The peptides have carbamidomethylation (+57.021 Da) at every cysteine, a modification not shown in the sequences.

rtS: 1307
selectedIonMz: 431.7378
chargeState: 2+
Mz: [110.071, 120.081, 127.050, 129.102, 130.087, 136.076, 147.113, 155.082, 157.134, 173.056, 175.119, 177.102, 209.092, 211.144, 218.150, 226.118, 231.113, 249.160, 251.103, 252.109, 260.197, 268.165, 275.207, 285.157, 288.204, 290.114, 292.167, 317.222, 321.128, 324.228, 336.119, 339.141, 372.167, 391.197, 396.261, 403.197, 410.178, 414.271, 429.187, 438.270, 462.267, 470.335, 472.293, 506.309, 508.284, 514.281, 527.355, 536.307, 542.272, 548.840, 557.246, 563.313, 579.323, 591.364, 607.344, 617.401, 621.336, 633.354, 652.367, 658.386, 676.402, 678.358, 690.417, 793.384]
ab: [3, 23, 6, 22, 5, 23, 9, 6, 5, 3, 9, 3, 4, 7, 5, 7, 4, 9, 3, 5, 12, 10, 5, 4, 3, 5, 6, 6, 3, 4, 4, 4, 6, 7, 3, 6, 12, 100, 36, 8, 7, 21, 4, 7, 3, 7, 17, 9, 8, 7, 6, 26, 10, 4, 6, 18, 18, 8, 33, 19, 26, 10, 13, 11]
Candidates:
- GDYIPGLK - 99%
Mods: none | Elemental formula: C40H63N9O12 | Error: +1.7 ppm | From protein: Pyruvate dehydrogenase E1 component subunit alpha (PPAR00522_LOCUS11481, A0A7S0UY10) | Protein positions: 250-257 | Order not fixed by the main ion series: G1-D2
Marked peaks:
129.102 y1-H2O
130.087 y1-NH3
136.076 immonium Y
147.113 y1
173.056 b2
260.197 y2
268.165 internal-IPG
317.222 y3
336.119 b3
396.261 y4-H2O
414.271 y4
527.355 y5
690.417 y6

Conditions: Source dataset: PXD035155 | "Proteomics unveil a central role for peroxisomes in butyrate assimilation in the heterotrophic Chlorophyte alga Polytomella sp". In terms of species, the sample is from Polytomella sp. SAG 198.80. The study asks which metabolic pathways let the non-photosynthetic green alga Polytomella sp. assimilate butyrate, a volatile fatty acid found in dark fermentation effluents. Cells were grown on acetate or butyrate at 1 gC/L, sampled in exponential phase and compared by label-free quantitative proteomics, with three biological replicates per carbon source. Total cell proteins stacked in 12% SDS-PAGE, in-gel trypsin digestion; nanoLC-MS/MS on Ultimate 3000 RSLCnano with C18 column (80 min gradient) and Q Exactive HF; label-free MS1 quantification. The sample: strain: SAG 198.80; material: cells; medium: HBP medium with butyrate (1 gC/L); time: exponential growth phase. Cleavage enzyme: trypsin. The data come from Q Exactive HF.